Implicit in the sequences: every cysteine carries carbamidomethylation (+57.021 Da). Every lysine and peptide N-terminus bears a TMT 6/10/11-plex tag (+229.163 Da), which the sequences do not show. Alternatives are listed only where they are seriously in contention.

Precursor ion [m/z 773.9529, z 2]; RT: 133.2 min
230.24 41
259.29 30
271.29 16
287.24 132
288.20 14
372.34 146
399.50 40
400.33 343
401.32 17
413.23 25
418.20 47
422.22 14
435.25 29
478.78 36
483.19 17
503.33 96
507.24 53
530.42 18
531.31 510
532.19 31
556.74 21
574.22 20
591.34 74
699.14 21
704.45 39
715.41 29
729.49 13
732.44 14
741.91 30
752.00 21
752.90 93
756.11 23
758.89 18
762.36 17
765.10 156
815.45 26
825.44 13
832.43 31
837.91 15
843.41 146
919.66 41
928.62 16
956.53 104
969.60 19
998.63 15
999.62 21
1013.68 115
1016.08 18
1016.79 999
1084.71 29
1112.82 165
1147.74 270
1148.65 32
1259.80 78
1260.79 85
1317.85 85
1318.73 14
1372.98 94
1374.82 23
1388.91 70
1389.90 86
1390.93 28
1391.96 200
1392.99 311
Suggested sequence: GLMPSQIGVFLR
Probability correct: 99%
Modifications: only the fixed ones; Theoretical neutral mass: 1545.8904 Da; Explained intensity: 72%; Bond coverage: 11 of 11; Protein: 40S ribosomal protein S13 (PAPYR_401, A0ABQ8V238); Protein positions: 44-55; Measured neutral mass: 1545.891 Da
Peak assignments:
1016.79  y9
531.31  b3
400.33  b2
1147.74  y10
1112.82  b9
765.10  precursor-H2O(2+)
843.41  b6
372.34  a2
287.24  b1
1013.68  b8
956.53  b7
503.33  a3
1372.98  b11
1260.79  y11
1259.80  b10
591.34  y5
418.20  y3-NH3
919.66  y8
704.45  y6
1148.65  y10 iso1
532.19  b3 iso1
832.43  y7
259.29  a1
715.41  b5
435.25  y3
1084.71  a9
999.62  y9-NH3
401.32  b2 iso1

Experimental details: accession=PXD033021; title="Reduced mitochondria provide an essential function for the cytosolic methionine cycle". The sample was prepared from Paratrimastix pyriformis. Sample details: material: cells; tmt channels: differential centrifugation subcellular fractions (LOPIT). Protein cleavage by trypsin. Acquired on Orbitrap Fusion with CID. Fragments were measured at unit resolution, so match them within 0.5 m/z.